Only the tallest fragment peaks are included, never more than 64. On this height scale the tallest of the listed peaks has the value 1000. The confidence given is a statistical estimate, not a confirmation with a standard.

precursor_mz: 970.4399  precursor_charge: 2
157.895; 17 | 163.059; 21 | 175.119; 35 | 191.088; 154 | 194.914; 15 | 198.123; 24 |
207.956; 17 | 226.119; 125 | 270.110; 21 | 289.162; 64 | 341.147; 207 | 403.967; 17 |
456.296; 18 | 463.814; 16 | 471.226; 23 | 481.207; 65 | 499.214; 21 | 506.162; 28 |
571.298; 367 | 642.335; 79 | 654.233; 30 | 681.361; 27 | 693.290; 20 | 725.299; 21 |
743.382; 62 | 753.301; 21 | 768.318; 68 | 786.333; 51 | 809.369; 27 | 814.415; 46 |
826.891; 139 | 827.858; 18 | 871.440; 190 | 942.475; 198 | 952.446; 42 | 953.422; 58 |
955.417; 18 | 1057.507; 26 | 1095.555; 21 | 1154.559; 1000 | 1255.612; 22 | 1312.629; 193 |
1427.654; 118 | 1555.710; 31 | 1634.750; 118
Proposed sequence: GTEPQDGTPDAGATAPGQGGR
Reliability: 0.99
Precursor mass error: -0.8 ppm; Backbone bonds with an ion: 15 of 20; Taxon: Streptomyces rimosus; Observed mass: 1938.865 Da; Order taken from the database: G1-E3, P16-Q18
Annotation: 175.119 = y1, 198.123 = internal PQ-CO, 226.119 = internal PQ, 270.110 = b3-H2O, 289.162 = y3, 341.147 = internal PQD, 499.214 = internal PQDGT, 571.298 = y6, 642.335 = y7, 743.382 = y8, 768.318 = b8-H2O, 786.333 = b8, 814.415 = y9, 826.891 = y18^2, 871.440 = y10, 942.475 = y11, 1057.507 = y12, 1154.559 = y13, 1255.612 = y14, 1312.629 = y15, 1427.654 = y16, 1555.710 = y17, 1634.750 = y18-H2O

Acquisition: The biological source of the sample is Streptomyces rimosus subsp. rimosus. Sample conditions: material: cells. Proteins were cut into peptides with trypsin. For these measurements the instrument was Q Exactive HF. Fragments with a clear isotope pattern were recalculated as singly charged ions.